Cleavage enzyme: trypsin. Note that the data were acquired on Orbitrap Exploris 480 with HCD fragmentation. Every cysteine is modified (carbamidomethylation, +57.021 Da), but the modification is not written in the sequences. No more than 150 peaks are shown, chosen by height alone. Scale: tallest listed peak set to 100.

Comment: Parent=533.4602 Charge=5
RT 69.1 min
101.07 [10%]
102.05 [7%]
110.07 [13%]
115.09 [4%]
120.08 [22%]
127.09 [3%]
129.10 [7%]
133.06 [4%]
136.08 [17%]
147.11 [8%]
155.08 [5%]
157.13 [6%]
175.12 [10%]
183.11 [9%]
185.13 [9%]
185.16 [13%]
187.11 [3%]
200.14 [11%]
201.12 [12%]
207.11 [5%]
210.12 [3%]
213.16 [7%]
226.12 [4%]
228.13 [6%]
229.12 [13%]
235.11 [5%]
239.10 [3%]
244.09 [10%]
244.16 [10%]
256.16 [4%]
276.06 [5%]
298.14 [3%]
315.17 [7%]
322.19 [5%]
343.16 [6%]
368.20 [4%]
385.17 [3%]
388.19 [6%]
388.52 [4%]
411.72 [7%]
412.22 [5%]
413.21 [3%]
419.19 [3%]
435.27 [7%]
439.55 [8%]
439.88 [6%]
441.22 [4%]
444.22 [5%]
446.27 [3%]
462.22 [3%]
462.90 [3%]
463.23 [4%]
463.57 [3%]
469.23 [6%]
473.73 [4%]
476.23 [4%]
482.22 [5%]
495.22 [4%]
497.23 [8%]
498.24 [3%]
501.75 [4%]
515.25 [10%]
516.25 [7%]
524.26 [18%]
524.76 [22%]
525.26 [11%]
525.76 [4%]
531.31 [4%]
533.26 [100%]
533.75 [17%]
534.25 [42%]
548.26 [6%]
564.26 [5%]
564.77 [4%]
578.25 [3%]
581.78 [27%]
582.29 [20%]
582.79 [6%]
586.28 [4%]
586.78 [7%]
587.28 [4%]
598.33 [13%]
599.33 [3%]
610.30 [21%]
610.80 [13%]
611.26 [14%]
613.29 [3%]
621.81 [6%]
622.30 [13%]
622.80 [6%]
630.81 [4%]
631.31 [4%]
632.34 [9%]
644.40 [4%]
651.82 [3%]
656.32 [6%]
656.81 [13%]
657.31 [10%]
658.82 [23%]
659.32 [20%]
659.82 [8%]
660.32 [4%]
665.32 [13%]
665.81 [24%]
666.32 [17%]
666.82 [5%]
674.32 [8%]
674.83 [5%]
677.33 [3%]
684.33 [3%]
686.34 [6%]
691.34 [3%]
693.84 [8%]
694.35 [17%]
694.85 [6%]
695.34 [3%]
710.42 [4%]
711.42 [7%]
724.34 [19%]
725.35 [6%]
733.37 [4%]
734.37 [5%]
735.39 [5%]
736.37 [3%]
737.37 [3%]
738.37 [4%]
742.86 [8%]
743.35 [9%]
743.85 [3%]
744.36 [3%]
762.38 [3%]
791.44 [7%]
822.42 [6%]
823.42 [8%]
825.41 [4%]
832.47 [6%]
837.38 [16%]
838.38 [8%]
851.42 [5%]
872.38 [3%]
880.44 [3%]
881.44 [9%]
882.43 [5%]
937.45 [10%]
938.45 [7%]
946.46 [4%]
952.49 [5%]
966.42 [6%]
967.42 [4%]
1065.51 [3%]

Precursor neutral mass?
2662.265 Da, found by subtracting 1.00728 from the m/z and multiplying the difference by 5.

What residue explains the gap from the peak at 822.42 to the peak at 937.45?
A residue mass of 115.03, that of aspartate (D), matches the observed gap of 115.03.

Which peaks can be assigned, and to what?
175.12 [y1], 322.19 [y2], 435.27 [y3], 598.33 [y4], 735.39 [y5], 368.20 [y5^2], 822.42 [y6], 411.72 [y6^2], 937.45 [y7], 469.23 [y7^2], 1065.51 [y8], 581.78 [y9^2], 388.19 [y9^3], 610.30 [y10^2], 658.82 [y11^2], 439.55 [y11^3], 613.29 [y16^3], 228.13 [b2], 630.81 [b11^2], 674.32 [b12^2], 210.12 [b2-H2O], 946.46 [b8-NH3], 473.73 [b8-NH3^2], 586.28 [b10-H2O^2], 586.78 [b10-NH3^2], 621.81 [b11-H2O^2], 665.32 [b12-H2O^2], 665.81 [b12-NH3^2], 742.86 [b14-NH3^2], 101.07 [a1], 200.14 [a2], 127.09 [int PG-CO], 155.08 [int PG], 187.11 [int SV], 207.11 [int FS-CO], 226.12 [int PQ], 235.11 [int FS], 298.14 [int PEA], 315.17 [int SVQ], 385.17 [int PEAS], 482.22 [int PEASP], 495.22 [int PGPQD], 102.05 [imm. E], 110.07 [imm. H], 120.08 [imm. F], 136.08 [imm. Y], 388.52 [y9^3 13C], 412.22 [y6^2 13C], 439.88 [y11^3 13C], 582.29 [y9^2 13C], 582.79 [y9^2 13C2], 587.28 [b10-NH3^2 13C], 599.33 [y4 13C], 610.80 [y10^2 13C], 631.31 [b11^2 13C], 659.32 [y11^2 13C], 659.82 [y11^2 13C2], 660.32 [y11^2 13C3], 666.32 [b12-NH3^2 13C], 666.82 [b12-NH3^2 13C2]

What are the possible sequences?
QVFSVQHHPEASPGPQDSHYLFR, secure
Another precursor seems to contribute: AGDVIECFR (2+), giving 244.09 [b3], 343.16 [b4], 611.26 [y4], 724.34 [y5], 823.42 [y6]